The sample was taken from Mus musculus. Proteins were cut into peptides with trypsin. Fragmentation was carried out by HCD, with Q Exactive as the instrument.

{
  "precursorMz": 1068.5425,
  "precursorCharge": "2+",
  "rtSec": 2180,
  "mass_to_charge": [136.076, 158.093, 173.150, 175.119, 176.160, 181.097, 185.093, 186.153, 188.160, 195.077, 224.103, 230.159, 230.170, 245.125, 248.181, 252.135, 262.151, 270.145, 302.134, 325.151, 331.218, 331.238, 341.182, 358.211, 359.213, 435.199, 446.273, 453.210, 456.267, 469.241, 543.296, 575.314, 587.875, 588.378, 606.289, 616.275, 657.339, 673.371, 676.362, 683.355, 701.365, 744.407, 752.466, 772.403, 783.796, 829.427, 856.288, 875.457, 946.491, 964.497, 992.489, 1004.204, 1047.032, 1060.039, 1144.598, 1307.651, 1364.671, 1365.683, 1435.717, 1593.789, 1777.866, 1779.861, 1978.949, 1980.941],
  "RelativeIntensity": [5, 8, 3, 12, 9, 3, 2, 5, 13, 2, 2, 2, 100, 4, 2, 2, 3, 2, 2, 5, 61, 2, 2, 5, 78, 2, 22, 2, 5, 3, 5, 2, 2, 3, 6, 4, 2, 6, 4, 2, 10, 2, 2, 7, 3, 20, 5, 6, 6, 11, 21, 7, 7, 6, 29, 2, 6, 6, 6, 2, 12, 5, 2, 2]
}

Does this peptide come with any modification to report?
Yes, record a TMT 6/10/11-plex tag on the N-terminus.

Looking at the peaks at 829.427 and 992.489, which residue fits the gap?
Spacing 163.062 -> tyrosine (Y), residue mass 163.063.

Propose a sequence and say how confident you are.
(+229.16)-EPSGTAGYPTAAQTEALSR
Estimated confidence: 0.99

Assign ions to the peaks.
175.119 y1 | 262.151 y2 | 446.273 y4 | 575.314 y5 | 676.362 y6 | 875.457 y8 | 946.491 y9 | 1144.598 y11 | 1307.651 y12 | 1364.671 y13 | 1435.717 y14 | 1593.789 y16 | 1777.866 y18 | 359.213 b1 | 456.267 b2 | 543.296 b3 | 701.365 b5 | 772.403 b6 | 829.427 b7 | 992.489 b8 | 158.093 y1-NH3 | 245.125 y2-NH3 | 358.211 y3-NH3 | 683.355 b5-H2O | 331.218 a1 | 673.371 a5 | 744.407 a6 | 964.497 a8 | 1060.039 prec-NH3++ | 185.093 internal PS | 252.135 internal PTA-H2O | 270.145 internal PTA | 302.134 internal TEA | 341.182 internal PTAA | 469.241 internal PTAAQ | 136.076 imm. Y | 230.170 whole tag | 1365.683 y13 isotope

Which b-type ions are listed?
b1, b2, b3, b5, b6, b7 and b8.